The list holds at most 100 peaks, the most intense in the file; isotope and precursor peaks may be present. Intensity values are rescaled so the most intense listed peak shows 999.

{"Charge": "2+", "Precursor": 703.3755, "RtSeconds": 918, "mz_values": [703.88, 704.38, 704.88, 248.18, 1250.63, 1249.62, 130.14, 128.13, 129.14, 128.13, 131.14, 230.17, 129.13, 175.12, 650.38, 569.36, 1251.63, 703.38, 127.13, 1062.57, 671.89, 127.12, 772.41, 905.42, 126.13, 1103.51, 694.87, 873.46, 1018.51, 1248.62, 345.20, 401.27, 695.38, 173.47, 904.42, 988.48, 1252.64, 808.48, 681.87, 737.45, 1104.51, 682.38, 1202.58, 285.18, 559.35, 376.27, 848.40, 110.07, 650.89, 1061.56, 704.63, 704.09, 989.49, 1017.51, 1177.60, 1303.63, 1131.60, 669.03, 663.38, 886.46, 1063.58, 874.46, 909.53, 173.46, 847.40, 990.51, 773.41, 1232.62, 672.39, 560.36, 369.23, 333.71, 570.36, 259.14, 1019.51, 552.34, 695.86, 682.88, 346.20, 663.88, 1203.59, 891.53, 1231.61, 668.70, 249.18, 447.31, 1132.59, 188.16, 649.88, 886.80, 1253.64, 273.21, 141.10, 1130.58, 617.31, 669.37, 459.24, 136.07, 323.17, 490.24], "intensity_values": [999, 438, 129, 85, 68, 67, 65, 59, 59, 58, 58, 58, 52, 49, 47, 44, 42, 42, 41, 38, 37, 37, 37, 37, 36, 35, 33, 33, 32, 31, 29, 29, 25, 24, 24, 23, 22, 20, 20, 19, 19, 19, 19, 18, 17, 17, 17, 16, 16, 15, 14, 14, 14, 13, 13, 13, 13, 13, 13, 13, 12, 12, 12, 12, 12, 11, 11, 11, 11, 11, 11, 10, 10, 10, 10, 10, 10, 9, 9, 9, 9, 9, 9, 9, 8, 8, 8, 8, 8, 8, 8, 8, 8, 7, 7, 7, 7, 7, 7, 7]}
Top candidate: [+229.1629]-DGGASTEGILTR, probability 99%
PTMs: a TMT 6/10/11-plex tag on the N-terminus
Elemental formula: C55[13C]4H101N16[15N]O22
Monoisotopic mass: 1404.7412 Da
Matched intensity: 21%
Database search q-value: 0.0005
Protein match: Rhodopsin domain-containing protein (CTHT_0003830, G0RZQ8)
Protein positions: 311-322
Taxon: Chaetomium thermophilum
Neutral mass: 1404.736 Da
Order not shown by the fragments: A4-S5, T6-E7
Annotation:
126.13 tag reporter
127.12 tag reporter
127.13 tag reporter
128.13 tag reporter
128.13 tag reporter
129.13 tag reporter
129.14 tag reporter
130.14 tag reporter
131.14 tag reporter
175.12 y1
230.17 whole tag
259.14 y2-NH3
345.20 b1
346.20 b1 13C
459.24 b3
559.35 y5
560.36 y5 13C
617.31 b5
703.38 precursor++
847.40 b7
904.42 b8
1017.51 b9
1061.56 y11
1130.58 b10

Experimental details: Biological source: Thermochaetoides thermophila. Recorded for this sample: strain: CGMCC 3.17990; material: mycelium; medium: CCM medium; time: 3 days growth; temperature: 30, 50 and 55 °C mixed in one TMT set; fraction: 8. Digestion protease: trypsin. Instrument: Q Exactive Plus, HCD.